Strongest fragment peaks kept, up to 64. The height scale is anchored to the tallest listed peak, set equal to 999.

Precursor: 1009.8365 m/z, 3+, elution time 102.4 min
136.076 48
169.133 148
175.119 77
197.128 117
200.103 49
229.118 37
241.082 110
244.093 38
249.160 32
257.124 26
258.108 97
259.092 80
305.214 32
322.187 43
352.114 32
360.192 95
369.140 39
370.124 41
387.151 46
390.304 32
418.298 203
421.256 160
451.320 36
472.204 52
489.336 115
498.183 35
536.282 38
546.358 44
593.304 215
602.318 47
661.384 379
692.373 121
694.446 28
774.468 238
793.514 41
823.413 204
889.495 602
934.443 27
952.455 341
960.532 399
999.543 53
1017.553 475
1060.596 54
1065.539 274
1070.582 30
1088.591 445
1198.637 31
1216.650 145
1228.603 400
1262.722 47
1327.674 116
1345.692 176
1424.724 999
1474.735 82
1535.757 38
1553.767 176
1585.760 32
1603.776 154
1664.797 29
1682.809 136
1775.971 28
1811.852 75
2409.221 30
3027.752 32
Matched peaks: 175.119 = y1 +R, 322.187 = y2 +F, 421.256 = y3 +V, 536.282 = y4 +D, 593.304 = y5 +G, 692.373 = y6 +V, 823.413 = y7 +M, 952.455 = y8 +E, 1065.539 = y9 +I, 1228.603 = y10 +Y, 1327.674 = y11 +V, 1424.724 = y12 +P, 1553.767 = y13 +E, 1682.809 = y14 +E, 1811.852 = y15 +E, 418.298 = b1 +(+304.21)-I, 489.336 = b2 +A, 546.358 = b3 +G, 661.384 = b4 +D, 774.468 = b5 +L, 889.495 = b6 +D, 960.532 = b7 +A, 1017.553 = b8 +G, 1088.591 = b9 +A, 1216.650 = b10 +Q, 1345.692 = b11 +E, 1474.735 = b12 +E, 1603.776 = b13 +E, 934.443 = y8-H2O, 1535.757 = y13-H2O, 1664.797 = y14-H2O, 999.543 = b8-H2O, 1070.582 = b9-H2O, 1198.637 = b10-H2O, 1585.760 = b13-H2O, 390.304 = a1, 1060.596 = a9, 169.133 = int PV-CO, 197.128 = int PV, 200.103 = int AQ, 229.118 = int DL, 241.082 = int EE-H2O, 244.093 = int AGD, 257.124 = int GAQ, 258.108 = int QE, 259.092 = int EE, 360.192 = int PVY, 369.140 = int QEE-H2O, 387.151 = int QEE, 602.318 = int PVYIE, 136.076 = imm Y, 305.214 = intact tag
Call: (+304.21)-IAGDLDAGAQEEEPVYIEMVGDVFR
Estimated confidence: 99%
Molecular formula: C127[13C]7H208N30[15N]2O45S
Bonds covered: 24 of 24
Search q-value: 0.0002
From protein: Neuronal tyrosine-phosphorylated phosphoinositide-3-kinase adaptor 1 (Nyap1, D3ZDP7)
Location: 200-224
Observed mass: 3026.488 Da
Order not shown by the fragments: none

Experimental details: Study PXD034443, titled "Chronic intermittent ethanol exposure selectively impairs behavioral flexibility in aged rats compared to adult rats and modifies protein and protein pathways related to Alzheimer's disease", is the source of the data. Sample species: Rattus norvegicus. Recorded for this sample: material: hippocampus; time: aged (70 weeks old at start); tmt mix: ethanol gavage and water gavage rats; fraction: 14. enzyme=trypsin. Acquired on Q Exactive HF.